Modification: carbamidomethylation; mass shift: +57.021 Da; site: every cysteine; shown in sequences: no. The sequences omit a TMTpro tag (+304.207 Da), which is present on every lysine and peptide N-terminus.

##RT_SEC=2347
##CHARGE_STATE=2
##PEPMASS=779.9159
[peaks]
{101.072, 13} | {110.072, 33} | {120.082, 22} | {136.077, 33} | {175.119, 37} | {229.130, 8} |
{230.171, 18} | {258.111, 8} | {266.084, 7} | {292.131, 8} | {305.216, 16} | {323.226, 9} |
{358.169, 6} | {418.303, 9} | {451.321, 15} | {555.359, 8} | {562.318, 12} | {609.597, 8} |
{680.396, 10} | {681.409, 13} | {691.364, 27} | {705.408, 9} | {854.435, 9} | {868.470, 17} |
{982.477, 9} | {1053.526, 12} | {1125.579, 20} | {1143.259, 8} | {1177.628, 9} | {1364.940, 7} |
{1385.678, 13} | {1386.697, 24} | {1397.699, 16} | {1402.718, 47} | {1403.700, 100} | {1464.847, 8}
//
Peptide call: EQEYQAFLAR
Reliability: 0.99
Modifications: only the fixed ones | Chemical formula: C64[13C]7H108N16[15N]2O21 | Calculated mass: 1557.8112 Da | Matched intensity: 39% | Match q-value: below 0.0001 | Source protein: Beta-1,4 N-acetylgalactosaminyltransferase 1 (B4galnt1, Q09200) | Protein positions: 119-128 | Taxon: Mus musculus | Precursor neutral mass: 1557.817 Da | Residues whose order the peaks leave open: F7-A9
Marked peaks: 175.119 [y(1)], 705.408 [y(6)], 868.470 [y(7)], 1125.579 [y(9)], 562.318 [b(2)], 691.364 [b(3)], 854.435 [b(4)], 982.477 [b(5)], 1053.526 [b(6)], 229.130 [y(2)-NH3], 101.072 [immonium Q], 120.082 [immonium F], 136.077 [immonium Y], 305.216 [tag ion]

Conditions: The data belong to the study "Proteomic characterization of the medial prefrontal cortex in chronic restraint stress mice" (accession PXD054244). Origin (species): Mus musculus. The sample: material: medial prefrontal cortex. The peptides come from proteins digested with trypsin. Spectrometer: Orbitrap Fusion Lumos.